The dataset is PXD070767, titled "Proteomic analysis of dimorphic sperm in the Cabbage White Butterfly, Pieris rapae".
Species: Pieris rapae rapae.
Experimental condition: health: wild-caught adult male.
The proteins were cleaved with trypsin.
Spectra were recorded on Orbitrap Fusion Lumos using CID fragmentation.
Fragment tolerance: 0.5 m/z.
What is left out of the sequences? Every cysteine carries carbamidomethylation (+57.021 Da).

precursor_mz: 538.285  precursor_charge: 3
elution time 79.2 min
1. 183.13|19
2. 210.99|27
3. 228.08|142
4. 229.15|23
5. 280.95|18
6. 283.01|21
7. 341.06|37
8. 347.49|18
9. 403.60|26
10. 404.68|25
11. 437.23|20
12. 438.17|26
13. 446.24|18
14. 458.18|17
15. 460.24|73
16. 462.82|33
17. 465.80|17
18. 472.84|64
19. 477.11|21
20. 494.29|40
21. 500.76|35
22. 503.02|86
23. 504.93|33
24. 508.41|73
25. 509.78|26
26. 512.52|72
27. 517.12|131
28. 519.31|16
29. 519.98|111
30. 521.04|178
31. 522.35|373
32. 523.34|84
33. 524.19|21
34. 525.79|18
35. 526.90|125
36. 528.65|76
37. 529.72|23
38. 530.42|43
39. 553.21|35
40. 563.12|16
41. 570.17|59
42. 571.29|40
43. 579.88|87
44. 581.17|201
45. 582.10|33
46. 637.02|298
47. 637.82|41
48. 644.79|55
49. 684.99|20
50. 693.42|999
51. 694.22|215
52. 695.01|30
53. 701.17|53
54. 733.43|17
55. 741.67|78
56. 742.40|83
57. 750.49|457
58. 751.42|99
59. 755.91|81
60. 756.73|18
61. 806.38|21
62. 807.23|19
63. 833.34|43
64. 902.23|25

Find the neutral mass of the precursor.
The value is 1611.833 Da, the product of (m/z − 1.00728) and 3.

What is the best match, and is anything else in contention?
INLNDVHLLGSFDR (99%)

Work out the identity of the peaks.
y12^2 (693.42), y13^2 (750.49), y9^2 (522.35), y11^2 (637.02), y5 (581.17), b2 (228.08), b9^2 (517.12), y10^2 or b11-H2O^2 (579.88), b8^2 (460.24), y8^2 (472.84), b5 (570.17), b3 (341.06), b5-NH3 (553.21), y5 M+1 (582.10), b2-NH3 (210.99), b7^2 (403.60), b4-NH3 (438.17), b7 (806.38)

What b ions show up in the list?
b2, b3, b5, b7, b8 and b9.

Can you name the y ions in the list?
y5, y8, y9, y11, y12 and y13.

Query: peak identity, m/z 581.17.
m/z 581.17 is y5: the last 5 residues (GSFDR), charge 1+.